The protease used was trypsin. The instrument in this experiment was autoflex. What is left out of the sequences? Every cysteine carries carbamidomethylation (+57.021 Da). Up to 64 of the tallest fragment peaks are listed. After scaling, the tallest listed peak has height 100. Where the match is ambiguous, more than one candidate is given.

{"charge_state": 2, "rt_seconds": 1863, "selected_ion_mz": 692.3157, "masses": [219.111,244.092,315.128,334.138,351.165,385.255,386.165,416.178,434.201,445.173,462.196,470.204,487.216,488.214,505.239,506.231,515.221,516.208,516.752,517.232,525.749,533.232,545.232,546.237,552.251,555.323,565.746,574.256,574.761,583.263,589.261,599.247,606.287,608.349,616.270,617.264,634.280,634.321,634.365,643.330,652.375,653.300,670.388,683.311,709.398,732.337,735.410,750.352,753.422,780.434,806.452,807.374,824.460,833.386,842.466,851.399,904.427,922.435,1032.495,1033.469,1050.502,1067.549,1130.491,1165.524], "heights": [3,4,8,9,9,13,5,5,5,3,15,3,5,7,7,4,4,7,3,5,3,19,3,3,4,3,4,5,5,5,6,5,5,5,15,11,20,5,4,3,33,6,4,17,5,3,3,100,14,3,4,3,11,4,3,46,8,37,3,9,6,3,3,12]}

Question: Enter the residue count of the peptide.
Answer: A total of 12 residues.

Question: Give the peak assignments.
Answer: y3 at 385.255; y4 at 552.251; y5 at 653.300; y6 at 750.352; y7 at 851.399; y8 at 922.435; y9 at 1050.502; y9^2+ at 525.749; y10 at 1165.524; y10^2+ at 583.263; b2 at 219.111; b3 at 334.138; b4 at 462.196; b5 at 533.232; b6 at 634.280; y5-H3PO4 at 555.323; y6-H3PO4 at 652.375; y6-H2O at 732.337; y7-H3PO4 at 753.422; y7-H2O at 833.386; y8-H3PO4 at 824.460; y8-H2O at 904.427; y9-H2O at 1032.495; y9-NH3 at 1033.469; y9-NH3^2+ at 517.232; y10-H3PO4 at 1067.549; y10-H2O^2+ at 574.256; b4-NH3 at 445.173; b5-H2O at 515.221; b5-NH3 at 516.208; b6-H2O at 616.270; a4 at 434.201; a5 at 505.239; a6 at 606.287; p-H3PO4^2+ at 643.330; p-H2O^2+ at 683.311; internal DQ at 244.092; internal ADQ at 315.128; internal ADQA at 386.165; internal DQAT at 416.178; y10-H2O^2+ isotope at 574.761

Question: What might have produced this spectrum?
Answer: FADQATPTS(+79.97)PIR
Match confidence: 98%
Also possible: none

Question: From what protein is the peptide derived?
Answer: Filamin-A (FLNA, P21333), residues 852 to 863.